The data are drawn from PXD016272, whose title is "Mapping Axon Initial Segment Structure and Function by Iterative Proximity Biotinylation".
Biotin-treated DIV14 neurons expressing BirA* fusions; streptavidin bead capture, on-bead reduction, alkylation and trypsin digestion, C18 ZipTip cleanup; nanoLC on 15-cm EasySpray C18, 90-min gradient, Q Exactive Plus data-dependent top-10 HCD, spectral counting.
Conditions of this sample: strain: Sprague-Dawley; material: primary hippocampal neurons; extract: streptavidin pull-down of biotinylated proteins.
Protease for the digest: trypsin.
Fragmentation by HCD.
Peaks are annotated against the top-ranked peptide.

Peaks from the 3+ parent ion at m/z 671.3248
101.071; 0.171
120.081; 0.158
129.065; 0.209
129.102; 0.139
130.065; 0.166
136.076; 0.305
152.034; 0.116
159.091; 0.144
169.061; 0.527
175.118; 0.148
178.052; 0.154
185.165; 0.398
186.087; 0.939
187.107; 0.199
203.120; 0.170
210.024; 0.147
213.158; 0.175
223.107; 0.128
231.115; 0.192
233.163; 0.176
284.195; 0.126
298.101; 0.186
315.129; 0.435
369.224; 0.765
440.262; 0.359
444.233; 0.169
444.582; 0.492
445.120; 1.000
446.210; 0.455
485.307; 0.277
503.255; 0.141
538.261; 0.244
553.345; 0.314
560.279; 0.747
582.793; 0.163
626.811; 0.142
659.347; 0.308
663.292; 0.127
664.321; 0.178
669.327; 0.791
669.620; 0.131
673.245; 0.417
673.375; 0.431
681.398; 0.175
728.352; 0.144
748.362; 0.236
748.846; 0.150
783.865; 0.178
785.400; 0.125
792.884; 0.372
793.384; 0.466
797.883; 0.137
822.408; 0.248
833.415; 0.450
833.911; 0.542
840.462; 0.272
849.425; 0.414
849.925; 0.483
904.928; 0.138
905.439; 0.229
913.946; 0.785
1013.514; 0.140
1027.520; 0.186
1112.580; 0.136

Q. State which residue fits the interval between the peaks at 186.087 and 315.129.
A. Here the gap is 129.042, a match for glutamate (E) with its residue mass of 129.043.

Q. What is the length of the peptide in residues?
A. It has 17 residues.

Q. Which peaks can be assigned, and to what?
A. 101.071 -> imm. Q, 136.076 -> imm. Y, 169.061 -> b2-17, 175.118 -> y1, 186.087 -> b2, 298.101 -> b3-17, 315.129 -> b3, 369.224 -> y3, 440.262 -> y4, 553.345 -> y5, 582.793 -> y10^2+, 664.321 -> y11^2+, 681.398 -> y6, 728.352 -> y12^2+, 783.865 -> y13-18^2+, 792.884 -> y13^2+, 793.384 -> y13^2+ iso1, 849.425 -> y14^2+, 849.925 -> y14^2+ iso1, 904.928 -> y15-18^2+, 905.439 -> y15-17^2+, 913.946 -> y15^2+, 1027.520 -> y9

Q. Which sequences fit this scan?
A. GQEIEQYHSC(cam)VQLAPPR, 0.99

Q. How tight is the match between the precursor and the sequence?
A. The m/z calculates to 671.3267, so the error is -2.8 ppm.